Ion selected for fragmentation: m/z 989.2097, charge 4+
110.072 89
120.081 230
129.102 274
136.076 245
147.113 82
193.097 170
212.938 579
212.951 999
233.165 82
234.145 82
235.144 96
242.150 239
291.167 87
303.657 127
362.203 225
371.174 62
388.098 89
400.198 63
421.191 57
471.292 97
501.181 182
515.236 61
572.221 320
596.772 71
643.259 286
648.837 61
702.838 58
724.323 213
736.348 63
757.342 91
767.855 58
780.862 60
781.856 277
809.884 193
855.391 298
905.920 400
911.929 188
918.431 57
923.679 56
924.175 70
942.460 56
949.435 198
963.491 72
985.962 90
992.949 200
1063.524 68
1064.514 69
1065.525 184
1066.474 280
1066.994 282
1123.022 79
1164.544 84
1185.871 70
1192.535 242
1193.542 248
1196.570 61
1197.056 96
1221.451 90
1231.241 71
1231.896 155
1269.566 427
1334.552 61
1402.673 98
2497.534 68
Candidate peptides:
1) YVHDDGRVSYPLC[Carbamidomethyl]FIFSSPVGC[Carbamidomethyl]KPEQQMMYAGSK	secure
Error: +1.3 ppm | Matched intensity: 47% | Backbone bonds with an ion: 16 of 33 | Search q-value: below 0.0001 | Protein: Glia maturation factor gamma (GMFG, O60234) | Location: 75-108 | Residues the ladder does not order: Y1-V2, D4-S9, P11-L12, P19-K23, P24-Y30
Peak identities: 1269.566 -> y11, 905.920 -> y16++, 855.391 -> b14++, 1066.474 -> y19++, 781.856 -> b13++, 129.102 -> y1-H2O, 1193.542 -> b10 M+1, 136.076 -> imm(Y), 1192.535 -> b10, 120.081 -> imm(F), 362.203 -> y4, 992.949 -> y18++, 949.435 -> y17++, 911.929 -> b15++, 1402.673 -> b12, 235.144 -> a2, 110.072 -> imm(H), 291.167 -> y3, 1164.544 -> a10, 234.145 -> y2, 147.113 -> y1, 1123.022 -> y20++, 1231.241 -> y32+++, 596.772 -> b10++, 400.198 -> b3, 371.174 -> internal-PLC[Carbamidomethyl], 1196.570 -> y21++, 515.236 -> b9++, 421.191 -> internal-LC[Carbamidomethyl]F, 923.679 -> y32++++

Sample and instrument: Experimental condition: material: SDS-PAGE gel band of immunoprecipitate; treatment: immunoprecipitation with monoclonal antibody; extract: antibody pull-down, in-gel digest. The protease here was trypsin. Which fragmentation method? HCD.